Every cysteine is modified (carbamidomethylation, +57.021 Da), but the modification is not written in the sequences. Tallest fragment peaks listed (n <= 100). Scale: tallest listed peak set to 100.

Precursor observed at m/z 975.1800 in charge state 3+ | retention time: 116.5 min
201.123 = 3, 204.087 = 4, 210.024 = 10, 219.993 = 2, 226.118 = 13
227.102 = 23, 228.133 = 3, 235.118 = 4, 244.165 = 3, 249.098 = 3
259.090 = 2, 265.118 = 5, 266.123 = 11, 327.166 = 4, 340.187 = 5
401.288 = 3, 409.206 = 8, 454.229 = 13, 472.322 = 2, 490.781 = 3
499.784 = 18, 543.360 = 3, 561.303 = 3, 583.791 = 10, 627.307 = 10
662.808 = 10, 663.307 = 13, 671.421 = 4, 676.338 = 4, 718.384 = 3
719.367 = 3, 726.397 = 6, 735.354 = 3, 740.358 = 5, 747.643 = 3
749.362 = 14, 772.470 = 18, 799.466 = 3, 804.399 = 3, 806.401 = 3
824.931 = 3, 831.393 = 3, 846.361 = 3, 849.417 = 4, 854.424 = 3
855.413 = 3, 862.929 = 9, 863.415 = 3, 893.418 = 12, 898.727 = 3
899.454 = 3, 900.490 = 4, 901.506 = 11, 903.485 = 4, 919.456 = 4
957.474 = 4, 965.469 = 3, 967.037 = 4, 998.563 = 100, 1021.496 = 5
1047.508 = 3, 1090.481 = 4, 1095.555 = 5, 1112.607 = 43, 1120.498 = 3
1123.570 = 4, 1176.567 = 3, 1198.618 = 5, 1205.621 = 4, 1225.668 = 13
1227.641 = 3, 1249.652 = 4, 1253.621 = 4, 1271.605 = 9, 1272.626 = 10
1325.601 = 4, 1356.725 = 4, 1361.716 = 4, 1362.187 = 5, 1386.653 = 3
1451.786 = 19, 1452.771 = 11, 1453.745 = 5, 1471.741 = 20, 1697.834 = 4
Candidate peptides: {"LSPQTSERPTLSSSPEINPETQAALIR via the M+1 peak": 0.90}
Formula: C124H208N36O45
Intensity explained: 54%
Bonds covered: 13 of 26
Protein: Versican core protein (VCAN, P13611)
Organism: Homo sapiens
Marked peaks: 401.288 -> y3, 472.322 -> y4, 543.360 -> y5, 671.421 -> y6, 772.470 -> y7, 901.506 -> y8, 998.563 -> y9, 499.784 -> y9 2+, 1112.607 -> y10, 1451.786 -> y13, 726.397 -> y13 2+, 1198.618 -> y22 2+, 1361.716 -> y25 2+, 201.123 -> b2, 899.454 -> b8, 1471.741 -> b14, 1697.834 -> b16, 849.417 -> b16 2+, 490.781 -> y9-H2O 2+, 409.206 -> b4-NH3, 1453.745 -> b14-H2O, 226.118 -> internal PQ, 227.102 -> internal PE, 228.133 -> internal IN, 327.166 -> internal PQT, 340.187 -> internal PEI, 454.229 -> internal PEIN

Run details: Sampled organism(s): Homo sapiens. The sample: material: saphenous vein tissue; clinical group: varicose vein; extract: 4 M guanidine hydrochloride extract. The experiment used HCD for fragmentation.